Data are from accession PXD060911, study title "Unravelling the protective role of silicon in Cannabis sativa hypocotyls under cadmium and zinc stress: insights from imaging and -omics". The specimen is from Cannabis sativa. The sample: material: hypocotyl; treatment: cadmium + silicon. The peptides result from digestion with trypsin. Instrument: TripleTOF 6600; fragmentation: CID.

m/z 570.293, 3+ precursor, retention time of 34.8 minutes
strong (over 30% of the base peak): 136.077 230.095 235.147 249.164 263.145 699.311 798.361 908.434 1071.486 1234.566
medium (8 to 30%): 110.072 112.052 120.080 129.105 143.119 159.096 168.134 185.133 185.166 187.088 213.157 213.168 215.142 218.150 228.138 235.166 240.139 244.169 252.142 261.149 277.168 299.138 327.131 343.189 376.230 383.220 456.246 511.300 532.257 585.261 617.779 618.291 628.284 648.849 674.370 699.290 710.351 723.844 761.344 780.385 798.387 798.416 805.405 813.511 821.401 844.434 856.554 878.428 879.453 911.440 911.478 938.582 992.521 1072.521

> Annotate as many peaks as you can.
  218.150 y_2
  511.300 y_5
  674.370 y_6
  821.401 y_7
  908.434 y_8
  1071.486 y_9
  1234.566 y_10
  617.779 y_10^2
  723.844 y_12^2
  805.405 y_13^2
  376.230 b_3
  844.434 y_8-64
  235.147 a_2
  110.072 H immonium
  136.077 Y immonium

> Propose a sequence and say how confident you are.
VYIVYYSM[Oxidation]YGHVAK, probability 99%